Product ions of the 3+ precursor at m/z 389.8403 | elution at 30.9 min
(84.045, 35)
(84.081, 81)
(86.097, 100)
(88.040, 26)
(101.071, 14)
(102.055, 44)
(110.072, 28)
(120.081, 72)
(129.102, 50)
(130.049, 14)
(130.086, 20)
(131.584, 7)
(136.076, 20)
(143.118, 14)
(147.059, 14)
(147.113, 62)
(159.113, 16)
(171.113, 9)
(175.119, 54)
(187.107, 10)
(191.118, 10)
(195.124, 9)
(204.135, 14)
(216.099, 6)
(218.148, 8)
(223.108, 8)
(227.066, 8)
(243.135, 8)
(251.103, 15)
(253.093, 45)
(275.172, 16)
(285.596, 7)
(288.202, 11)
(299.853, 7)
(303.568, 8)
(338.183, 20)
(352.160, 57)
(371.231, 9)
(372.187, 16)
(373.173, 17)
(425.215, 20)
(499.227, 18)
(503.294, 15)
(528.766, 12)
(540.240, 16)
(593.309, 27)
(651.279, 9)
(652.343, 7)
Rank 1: DHVFEDSYR
Conf.: very high, 99%
Monoisotopic mass: 1166.4993 Da
Precursor error: -0.2 ppm
Intensity explained: 42%
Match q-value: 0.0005
Protein: E3 ubiquitin-protein ligase HUWE1 (HUWE1, A0AAA9SGA6)
Species: Bos taurus
Measured neutral mass: 1166.499 Da
Residues the ladder does not order: D1-H2
Ion assignments: {"immonium F": 120.081, "b3+": 352.160, "y1+": 175.119, "b2+": 253.093, "immonium E": 102.055, "immonium E-H2O": 84.045, "immonium H": 110.072, "a1+": 88.040, "y3+": 425.215, "immonium Y": 136.076, "y2+": 338.183, "b4+": 499.227, "y4+": 540.240, "y5-H2O+": 651.279}

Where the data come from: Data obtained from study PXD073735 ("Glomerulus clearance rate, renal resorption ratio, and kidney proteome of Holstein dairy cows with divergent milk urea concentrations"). organism=Bos taurus. Experimental condition: strain: German Holstein; material: kidney cortex and medulla; medium: total mixed ration, 15% crude protein. Cleaved with trypsin. MS used: Q Exactive HF.